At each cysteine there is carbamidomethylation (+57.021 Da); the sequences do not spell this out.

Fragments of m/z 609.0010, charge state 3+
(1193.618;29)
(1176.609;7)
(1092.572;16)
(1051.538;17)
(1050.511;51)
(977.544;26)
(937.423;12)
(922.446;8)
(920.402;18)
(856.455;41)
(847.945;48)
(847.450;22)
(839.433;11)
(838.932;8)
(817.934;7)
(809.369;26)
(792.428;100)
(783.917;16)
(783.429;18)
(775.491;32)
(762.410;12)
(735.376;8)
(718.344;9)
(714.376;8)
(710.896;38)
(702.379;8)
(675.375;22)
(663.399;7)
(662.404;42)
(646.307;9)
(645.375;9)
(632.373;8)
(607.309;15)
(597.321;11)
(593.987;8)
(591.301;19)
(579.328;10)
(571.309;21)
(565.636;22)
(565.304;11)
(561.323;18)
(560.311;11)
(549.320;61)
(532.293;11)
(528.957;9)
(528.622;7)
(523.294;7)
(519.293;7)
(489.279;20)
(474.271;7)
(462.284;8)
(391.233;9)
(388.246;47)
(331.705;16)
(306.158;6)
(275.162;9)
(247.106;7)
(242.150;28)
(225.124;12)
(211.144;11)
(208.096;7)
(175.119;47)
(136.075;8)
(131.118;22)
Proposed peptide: IQYAK(me2)TDSDIISK(me2)MR
Assignment confidence: 90%
Lower-ranked matches: none
Modified residues: dimethylation on K5 and dimethylation on K13
Calculated mass: 1823.9815 Da
Explained intensity: 72%
Bond coverage: 13 of 14
Species: Mus musculus
Measured neutral mass: 1823.981 Da
Residues whose order the peaks leave open: S8-D9
Fragment ions:
792.428  y13++
549.320  y4
1050.511  b9
847.945  y14-NH3++
175.119  y1
388.246  y6++
662.404  y5
856.455  y14++
710.896  y12++
775.491  y6
1193.618  y10
242.150  b2
977.544  y8
847.450  y14-H2O++
675.375  y11++
571.309  y14+++
489.279  y8++
783.429  y13-H2O++
783.917  y13-NH3++
1092.572  y9
331.705  y5++
225.124  b2-NH3
532.293  y4-NH3
597.321  y10++
528.957  y13+++ 13C
645.375  y5-NH3
391.233  internal YAK(me2)
275.162  y4++
632.373  b5
702.379  y12-NH3++
462.284  y3
136.075  immonium Y
519.293  internal QYAK(me2)
528.622  y13+++
1176.609  y10-NH3
306.158  y2

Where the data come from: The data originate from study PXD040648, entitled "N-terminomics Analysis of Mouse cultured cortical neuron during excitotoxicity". The origin of the sample is Mus musculus. The study asks which neuronal proteins are proteolytically processed during glutamate-induced excitotoxicity, using N-terminomics (TAILS) on cultured mouse cortical neurons. Untreated neurons and neurons treated with 100 µM glutamate, with or without 20 µM calpeptin, for 30 or 240 min were differentially dimethyl-labelled and combined 1:1, in three biological replicates. These runs appear to be fractions of a calpeptin plus glutamate, 240 min, replicate 3 mix. Experimental condition: strain: C57BL/6; material: primary cortical neurons (embryonic, 7 days in vitro); medium: neurobasal medium with B27; extract: N-terminal peptide enrichment (TAILS); fraction: fraction 2. Proteins were cut into peptides with trypsin. The peptide ions were fragmented by HCD; the mass spectrometer was LTQ Orbitrap.